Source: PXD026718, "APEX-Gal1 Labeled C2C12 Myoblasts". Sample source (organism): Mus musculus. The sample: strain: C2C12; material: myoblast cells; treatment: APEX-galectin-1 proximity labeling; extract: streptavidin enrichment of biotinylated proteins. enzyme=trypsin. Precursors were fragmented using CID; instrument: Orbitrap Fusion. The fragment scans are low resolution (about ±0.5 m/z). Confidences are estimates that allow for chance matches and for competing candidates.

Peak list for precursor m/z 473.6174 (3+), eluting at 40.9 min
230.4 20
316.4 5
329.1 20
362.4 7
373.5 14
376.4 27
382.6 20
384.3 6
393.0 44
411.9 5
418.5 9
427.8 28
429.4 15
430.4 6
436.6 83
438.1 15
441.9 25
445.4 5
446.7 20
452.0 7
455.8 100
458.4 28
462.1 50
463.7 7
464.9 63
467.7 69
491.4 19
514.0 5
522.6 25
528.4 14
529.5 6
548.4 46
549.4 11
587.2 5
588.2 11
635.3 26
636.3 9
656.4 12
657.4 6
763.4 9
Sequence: K(+229.16)AVQQSGDK(+229.16) (80%); else (+229.16)-KAVQQSGDK(+229.16) (10%)
The fragments leave the site open.
Protein's organism: Mus musculus
Observed mass: 1417.830 Da
Assignments (best match): 329.1 is b4++; 376.4 is y1; 382.6 is y5++; 393.0 is b5++; 429.4 is b2; 436.6 is b6++; 446.7 is y6++; 455.8 is b7-H2O++; 464.9 is b7++; 467.7 is p-H2O+++; 491.4 is y2; 522.6 is b8++ or y8-H2O++; 528.4 is b3; 529.5 is b3 isotope; 548.4 is y3; 549.4 is y3 isotope; 635.3 is y4; 636.3 is y4 isotope; 656.4 is b4; 657.4 is b4 isotope; 763.4 is y5